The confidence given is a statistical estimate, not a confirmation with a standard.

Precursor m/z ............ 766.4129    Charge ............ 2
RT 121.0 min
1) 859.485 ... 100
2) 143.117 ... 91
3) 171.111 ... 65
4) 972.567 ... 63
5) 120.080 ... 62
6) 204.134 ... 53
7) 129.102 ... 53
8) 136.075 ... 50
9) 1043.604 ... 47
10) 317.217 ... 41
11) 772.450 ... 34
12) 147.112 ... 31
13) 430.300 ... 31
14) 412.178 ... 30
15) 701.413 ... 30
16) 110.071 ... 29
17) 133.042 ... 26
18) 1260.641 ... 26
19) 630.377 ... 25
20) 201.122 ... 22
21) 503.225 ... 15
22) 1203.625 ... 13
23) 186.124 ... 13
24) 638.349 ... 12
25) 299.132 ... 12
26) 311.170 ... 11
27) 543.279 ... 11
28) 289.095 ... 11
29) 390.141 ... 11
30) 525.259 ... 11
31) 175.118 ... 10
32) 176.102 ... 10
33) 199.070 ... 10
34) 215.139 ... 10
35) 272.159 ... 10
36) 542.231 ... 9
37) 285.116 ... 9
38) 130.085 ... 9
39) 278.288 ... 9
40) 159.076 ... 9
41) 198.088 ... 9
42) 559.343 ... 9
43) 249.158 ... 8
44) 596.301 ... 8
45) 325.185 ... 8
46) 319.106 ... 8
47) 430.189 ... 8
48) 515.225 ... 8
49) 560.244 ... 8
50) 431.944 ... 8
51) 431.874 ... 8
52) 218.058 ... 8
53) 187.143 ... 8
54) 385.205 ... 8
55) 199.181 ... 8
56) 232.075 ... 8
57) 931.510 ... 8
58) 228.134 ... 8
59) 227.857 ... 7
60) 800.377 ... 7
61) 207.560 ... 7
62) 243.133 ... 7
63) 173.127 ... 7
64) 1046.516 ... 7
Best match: GITGC[+57.0215]ALSAAAELLGK
Reliability: 0.99
Modified residues: carbamidomethylation on C5
Chemical formula: C65H114N18O22S
Mass error: +2.4 ppm
Matched intensity: 70%
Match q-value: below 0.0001
Protein: TST (MEDL_46902, A0A8S3TKD5)
Protein's organism: Mytilus edulis
Order taken from the database: G1-I2
Assignments: {"y9": 859.485, "a2": 143.117, "b2": 171.111, "y10": 972.567, "y2": 204.134, "y1-H2O": 129.102, "y11": 1043.604, "y3": 317.217, "y8": 772.450, "y1": 147.112, "y4": 430.300, "y7": 701.413, "Imm-C(cam)": 133.042, "y13": 1260.641, "y6": 630.377, "LS internal": 201.122, "y12": 1203.625, "y2-H2O": 186.124, "b4-H2O": 311.170, "GC[+57.0215]A internal": 289.095, "TGC[+57.0215]A internal": 390.141, "IT internal": 215.139, "b3": 272.159, "b6-H2O": 542.231, "y1-NH3": 130.085, "TG internal": 159.076, "y5": 559.343, "TGC[+57.0215] internal": 319.106, "b6": 560.244, "GC[+57.0215] internal": 218.058, "IT-CO internal": 187.143, "AAEL internal": 385.205, "C[+57.0215]A internal": 232.075, "EL internal": 243.133, "LS-CO internal": 173.127}

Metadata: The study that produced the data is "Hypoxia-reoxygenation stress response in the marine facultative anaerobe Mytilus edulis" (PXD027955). organism=Mytilus edulis. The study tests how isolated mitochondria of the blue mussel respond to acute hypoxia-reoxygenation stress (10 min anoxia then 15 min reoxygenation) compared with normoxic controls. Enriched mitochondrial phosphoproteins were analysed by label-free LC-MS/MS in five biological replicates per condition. Enzymatic digestion was performed using trypsin. The instrument was Q Exactive.